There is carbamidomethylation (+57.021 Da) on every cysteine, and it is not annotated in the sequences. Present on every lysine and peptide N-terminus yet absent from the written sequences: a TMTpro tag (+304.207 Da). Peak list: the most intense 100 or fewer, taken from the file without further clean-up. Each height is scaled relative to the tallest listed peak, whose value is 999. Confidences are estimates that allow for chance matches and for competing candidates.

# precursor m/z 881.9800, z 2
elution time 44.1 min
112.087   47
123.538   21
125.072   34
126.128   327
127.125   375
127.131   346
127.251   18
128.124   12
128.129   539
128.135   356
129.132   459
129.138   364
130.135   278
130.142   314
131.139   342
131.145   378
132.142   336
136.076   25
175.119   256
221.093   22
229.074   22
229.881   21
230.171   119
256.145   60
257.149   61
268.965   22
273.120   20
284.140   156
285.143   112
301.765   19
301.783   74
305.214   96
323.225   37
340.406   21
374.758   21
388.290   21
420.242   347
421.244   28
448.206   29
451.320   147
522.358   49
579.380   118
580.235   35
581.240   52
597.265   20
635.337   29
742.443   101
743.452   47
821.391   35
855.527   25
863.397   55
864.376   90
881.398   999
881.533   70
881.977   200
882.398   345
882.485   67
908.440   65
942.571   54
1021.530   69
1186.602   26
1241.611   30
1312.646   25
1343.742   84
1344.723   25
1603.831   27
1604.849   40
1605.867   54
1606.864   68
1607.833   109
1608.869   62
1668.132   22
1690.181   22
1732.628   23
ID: N(deam)GTGGESIYGAK
Chance of being right: 99%
Chemical formula: C64[13C]14H125N15[15N]4O26
Calculated monoisotopic mass: 1761.9394 Da
Precursor mass error: +3.4 ppm
Share of listed intensity explained: 65%
Backbone bonds with an ion: 8 of 11
Precursor neutral mass: 1761.945 Da
Order not shown by the fragments: G2-G4, G5-E6
Peak annotations: tag reporter (126.128); tag reporter (127.125); tag reporter (127.131); tag reporter (128.124); tag reporter (128.129); tag reporter (128.135); tag reporter (129.132); tag reporter (129.138); tag reporter (130.135); tag reporter (130.142); tag reporter (131.139); tag reporter (131.145); tag reporter (132.142); immonium Y (136.076); internal GTGG (273.120); whole tag (305.214); b1+ (420.242); b1+ isotope (421.244); y1+ (451.320); y2+ (522.358); y3+ (579.380); b4+ (635.337); y4+ (742.443); y4+ isotope (743.452); b6+ (821.391); y5+ (855.527); prec++ (881.977); prec++ isotope (882.485); b7+ (908.440); y6+ (942.571); b8+ (1021.530); b10+ (1241.611); b11+ (1312.646); y11+ (1343.742)

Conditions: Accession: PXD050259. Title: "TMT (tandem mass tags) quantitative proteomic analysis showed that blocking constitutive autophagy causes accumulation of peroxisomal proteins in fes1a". The sample analysed here came from Arabidopsis thaliana. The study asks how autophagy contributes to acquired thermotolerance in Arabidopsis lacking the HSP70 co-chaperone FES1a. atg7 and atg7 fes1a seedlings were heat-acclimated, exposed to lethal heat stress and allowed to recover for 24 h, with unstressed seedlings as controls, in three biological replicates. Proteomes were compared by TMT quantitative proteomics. Conditions of this sample: material: seedlings; medium: MS solid medium. Proteins were subjected to digestion with trypsin. The mass spectrometer used was Q Exactive HF, with HCD as the fragmentation method.